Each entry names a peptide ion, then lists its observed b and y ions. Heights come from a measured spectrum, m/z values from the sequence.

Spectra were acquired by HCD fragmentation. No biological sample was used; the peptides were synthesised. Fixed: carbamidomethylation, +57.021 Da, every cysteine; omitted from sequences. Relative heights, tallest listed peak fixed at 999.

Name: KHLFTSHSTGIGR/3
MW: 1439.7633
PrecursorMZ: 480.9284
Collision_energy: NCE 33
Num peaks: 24
175.119 621 y1
232.140 84 y2
252.150 49 y5²⁺
266.161 167 b2
345.224 41 y3
364.196 249 y7²⁺
379.245 87 b3
402.246 296 y4
407.712 172 y8²⁺
426.230 190 b7²⁺
458.236 270 y9²⁺
469.746 87 b8²⁺
503.294 523 y5
520.270 46 b9²⁺
531.770 427 y10²⁺
588.312 501 y11²⁺
590.326 999 y6
656.841 503 y12²⁺
714.393 46 b6
727.385 187 y7
814.417 153 y8
915.464 159 y9
1062.533 154 y10
1175.617 30 y11

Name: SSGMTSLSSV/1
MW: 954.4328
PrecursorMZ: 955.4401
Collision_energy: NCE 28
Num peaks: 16
118.086 15 y1
175.071 153 b2
205.118 205 y2
232.093 333 b3
292.150 500 y3
363.133 350 b4
405.234 192 y4
464.181 819 b5
492.266 352 y5
551.213 861 b6
593.314 321 y6
664.297 999 b7
724.355 47 y7
751.329 647 b8
781.376 88 y8
838.361 181 b9

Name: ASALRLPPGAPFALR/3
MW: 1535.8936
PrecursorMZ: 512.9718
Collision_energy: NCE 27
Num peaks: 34
159.076 73 b2
175.119 32 y1
230.114 6 b3
250.153 4 b5²⁺
288.203 16 y2
302.184 999 y5²⁺
306.695 41 b6²⁺
337.703 36 y6²⁺
343.198 5 b4
355.221 181 b7²⁺
359.240 124 y3
403.748 37 b8²⁺
414.740 41 y8²⁺
432.259 114 b9²⁺
463.266 212 y9²⁺
467.777 179 b10²⁺
499.299 81 b5
506.309 211 y4
516.303 21 b11²⁺
519.808 4 y10²⁺
597.859 61 y11²⁺
603.361 936 y5
612.383 253 b6
654.401 135 y12²⁺
674.398 40 y6
689.919 440 y13²⁺
709.436 14 b7
731.420 168 y7
733.436 187 y14²⁺
828.473 272 y8
863.510 262 b9
925.525 22 y9
934.547 460 b10
1038.609 4 y10

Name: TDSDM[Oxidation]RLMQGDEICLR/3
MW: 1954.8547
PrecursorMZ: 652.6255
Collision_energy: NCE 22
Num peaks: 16
175.119 93 y1
217.082 350 b2
419.141 55 b4
448.234 98 y3
483.705 67 b8²⁺
495.737 71 y8²⁺
547.734 187 b9²⁺
690.360 108 y5
698.279 81 b12²⁺
769.368 87 y12²⁺
805.387 65 y6
826.881 186 y13²⁺
862.409 300 y7
870.397 999 y14²⁺
927.911 108 y15²⁺
990.467 188 y8

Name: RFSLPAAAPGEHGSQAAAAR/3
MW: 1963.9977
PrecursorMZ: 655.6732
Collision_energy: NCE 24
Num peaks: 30
175.119 63 y1
336.695 20 b6²⁺
372.214 83 b7²⁺
388.230 22 y4
407.732 46 b8²⁺
434.723 278 y9²⁺
459.267 31 y5
499.244 24 y10²⁺
504.293 29 b4
576.281 999 y12²⁺
587.326 37 y6
611.800 127 y13²⁺
617.820 340 b12²⁺
646.331 217 b13²⁺
647.318 165 y14²⁺
672.383 86 b6
674.358 82 y7
689.847 58 b14²⁺
731.363 366 y16²⁺
731.379 366 y8
743.420 118 b7
753.876 40 b15²⁺
789.395 33 b16²⁺
814.457 554 b8
860.432 30 b18²⁺
868.438 132 y9
895.950 63 b19²⁺
904.956 52 y19²⁺
1097.574 116 b11
1151.555 77 y12

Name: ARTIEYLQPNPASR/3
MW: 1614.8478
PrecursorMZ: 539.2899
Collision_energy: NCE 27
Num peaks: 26
175.119 13 y1
215.624 24 y4²⁺
228.146 3 b2
262.151 11 y2
272.646 7 y5²⁺
286.164 6 b5²⁺
321.172 312 y6²⁺
329.193 2 b3
333.188 10 y3
367.695 70 b6²⁺
385.201 10 y7²⁺
424.237 110 b7²⁺
430.241 244 y4
442.277 16 b4
488.267 23 b8²⁺
536.793 2 b9²⁺
544.284 43 y5
571.320 157 b5
641.337 999 y6
642.341 238 b11²⁺
734.383 450 b6
769.395 70 y7
847.467 229 b7
882.479 5 y8
975.526 193 b8
1186.621 4 b10